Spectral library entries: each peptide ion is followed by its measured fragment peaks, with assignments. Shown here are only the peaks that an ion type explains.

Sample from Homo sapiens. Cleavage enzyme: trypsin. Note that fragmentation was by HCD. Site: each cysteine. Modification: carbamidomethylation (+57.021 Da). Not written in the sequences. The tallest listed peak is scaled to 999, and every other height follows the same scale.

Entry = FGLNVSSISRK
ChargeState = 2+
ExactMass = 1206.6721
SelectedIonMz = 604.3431
# MZ;Relative;label
120.081;205;immonium F
129.102;138;y1-H2O
130.086;38;y1-NH3
147.113;126;y1
186.124;32;int. NV-CO
205.098;189;b2
214.119;31;int. NV
228.134;125;int. LN
318.181;88;b3
372.229;41;y3-H2O
384.224;44;int. GLNV
390.246;155;y3
415.197;81;b4-NH3
432.223;152;b4
503.327;41;y4
514.268;137;b5-NH3
531.291;195;b5
590.362;302;y5
660.376;35;y6-NH3
677.394;999;y6
776.462;302;y7
873.486;43;y8-NH3
890.511;272;y8
Reliability: 0.99